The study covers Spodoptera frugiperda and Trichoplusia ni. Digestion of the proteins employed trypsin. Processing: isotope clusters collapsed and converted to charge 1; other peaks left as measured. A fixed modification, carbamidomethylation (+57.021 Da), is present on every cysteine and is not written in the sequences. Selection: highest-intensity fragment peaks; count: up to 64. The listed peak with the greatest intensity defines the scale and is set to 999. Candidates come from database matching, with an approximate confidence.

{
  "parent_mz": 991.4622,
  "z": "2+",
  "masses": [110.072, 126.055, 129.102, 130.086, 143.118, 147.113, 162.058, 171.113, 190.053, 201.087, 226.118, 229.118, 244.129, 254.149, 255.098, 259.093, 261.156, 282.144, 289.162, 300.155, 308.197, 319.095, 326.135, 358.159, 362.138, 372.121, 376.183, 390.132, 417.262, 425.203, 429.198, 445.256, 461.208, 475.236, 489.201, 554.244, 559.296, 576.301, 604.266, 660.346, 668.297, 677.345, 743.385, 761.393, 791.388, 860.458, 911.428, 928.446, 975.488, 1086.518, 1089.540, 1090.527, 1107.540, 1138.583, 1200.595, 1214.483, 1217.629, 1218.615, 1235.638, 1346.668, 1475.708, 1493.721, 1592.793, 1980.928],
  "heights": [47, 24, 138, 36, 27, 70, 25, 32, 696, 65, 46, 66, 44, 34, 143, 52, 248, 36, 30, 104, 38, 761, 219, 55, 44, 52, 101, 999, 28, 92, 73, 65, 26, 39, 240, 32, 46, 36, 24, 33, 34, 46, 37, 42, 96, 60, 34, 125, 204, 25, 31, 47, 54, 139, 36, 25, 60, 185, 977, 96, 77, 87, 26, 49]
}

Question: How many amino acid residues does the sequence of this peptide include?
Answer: The peptide is 17 residues long.

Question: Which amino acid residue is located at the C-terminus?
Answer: K (lysine).

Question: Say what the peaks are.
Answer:
  147.113 y1
  261.156 y2
  376.183 y3
  576.301 y5
  677.345 y6
  791.388 y7
  928.446 y8
  1138.583 y10
  1235.638 y11
  1493.721 y13
  1592.793 y14
  190.053 b1
  319.095 b2
  390.132 b3
  489.201 b4
  129.102 y1-18
  130.086 y1-17
  244.129 y2-17
  911.428 y8-17
  1217.629 y11-18
  1218.615 y11-17
  1346.668 y12-18
  1475.708 y13-18
  255.098 b2-64
  326.135 b3-64
  372.121 b3-18
  425.203 b4-64
  554.244 b5-64
  162.058 a1
  362.138 a3
  461.208 a4
  143.118 internal AV-28
  171.113 internal AV
  201.087 internal EA
  229.118 internal VE
  259.093 internal EE
  282.144 internal EAV-18
  300.155 internal EAV
  308.197 internal PPL
  358.159 internal VEE
  429.198 internal EAVE
  445.256 internal PPLH
  559.296 internal PPLHN
  660.346 internal PPLHNT
  110.072 Imm-H

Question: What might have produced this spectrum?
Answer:
1. [Acetyl]-M[Oxidation]EAVEEPPLHNTTVDNK, confident, 99%

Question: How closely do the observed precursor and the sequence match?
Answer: Against the calculated m/z of 991.4622, the error is 0.0 ppm.

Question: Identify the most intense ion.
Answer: The signal at m/z 390.132 is annotated b3: the first 3 residues (MEA), charge 1+.

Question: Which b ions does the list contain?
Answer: b1, b2, b3 and b4.